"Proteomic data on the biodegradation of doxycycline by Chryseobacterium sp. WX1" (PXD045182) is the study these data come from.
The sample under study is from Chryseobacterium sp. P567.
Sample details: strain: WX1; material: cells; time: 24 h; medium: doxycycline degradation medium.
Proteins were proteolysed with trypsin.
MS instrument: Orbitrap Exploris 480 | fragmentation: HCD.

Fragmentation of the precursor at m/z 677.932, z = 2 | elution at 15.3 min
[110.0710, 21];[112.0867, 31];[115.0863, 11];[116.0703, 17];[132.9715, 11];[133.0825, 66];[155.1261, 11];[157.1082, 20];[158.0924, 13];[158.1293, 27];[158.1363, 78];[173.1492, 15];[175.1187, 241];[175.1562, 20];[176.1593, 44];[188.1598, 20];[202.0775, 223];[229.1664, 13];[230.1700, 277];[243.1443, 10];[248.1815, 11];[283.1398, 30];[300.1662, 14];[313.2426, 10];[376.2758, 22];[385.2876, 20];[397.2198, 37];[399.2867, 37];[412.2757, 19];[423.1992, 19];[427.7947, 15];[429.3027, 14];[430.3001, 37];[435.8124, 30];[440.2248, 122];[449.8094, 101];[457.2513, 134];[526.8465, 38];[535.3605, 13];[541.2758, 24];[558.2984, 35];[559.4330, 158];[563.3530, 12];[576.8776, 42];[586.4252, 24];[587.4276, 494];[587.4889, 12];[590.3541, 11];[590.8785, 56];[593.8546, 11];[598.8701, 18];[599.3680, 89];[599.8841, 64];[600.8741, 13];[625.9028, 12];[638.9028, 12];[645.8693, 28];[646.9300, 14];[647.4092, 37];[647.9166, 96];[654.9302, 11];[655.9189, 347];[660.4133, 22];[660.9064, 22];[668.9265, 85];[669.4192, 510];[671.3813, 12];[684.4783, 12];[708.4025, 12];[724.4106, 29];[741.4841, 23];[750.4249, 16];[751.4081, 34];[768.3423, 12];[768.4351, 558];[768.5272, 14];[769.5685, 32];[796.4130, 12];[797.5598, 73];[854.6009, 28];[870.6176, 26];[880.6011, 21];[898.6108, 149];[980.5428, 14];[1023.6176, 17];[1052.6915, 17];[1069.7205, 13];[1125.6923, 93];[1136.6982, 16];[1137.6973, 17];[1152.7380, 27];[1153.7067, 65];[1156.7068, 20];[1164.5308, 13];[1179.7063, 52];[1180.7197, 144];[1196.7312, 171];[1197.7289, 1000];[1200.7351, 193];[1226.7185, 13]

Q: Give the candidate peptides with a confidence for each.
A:
1) [TMT6plex]-K[TMT6plex]PITPGQR - 99%

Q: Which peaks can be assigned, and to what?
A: y7+ (768.4351), p-NH3++ (669.4192), b1+ (587.4276), tag ion (230.1700), y1+ (175.1187), a1+ (559.4330), b4+ (898.6108), y4+ (457.2513), y4-NH3+ (440.2248), b4++ (449.8094), p-H2O++ (668.9265), b3+ (797.5598), b7++ (590.8785), b6++ (526.8465), y5+ (558.2984), y7-NH3+ (751.4081), a3+ (769.5685), imm. R-NH3 (112.0867), int. PGQ (283.1398), a4+ (870.6176), y5-NH3+ (541.2758), b4-H2O+ (880.6011), y1-H2O+ (157.1082), b6+ (1052.6915), y7-H2O+ (750.4249), y1-NH3+ (158.0924), b2+ (684.4783), y6+ (671.3813)

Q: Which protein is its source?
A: Large ribosomal subunit protein uL2 (rplB, A0A1Z3W7B8, Chryseobacterium indologenes), residues 7 to 14; the same sequence is also encoded elsewhere (other genes: 1).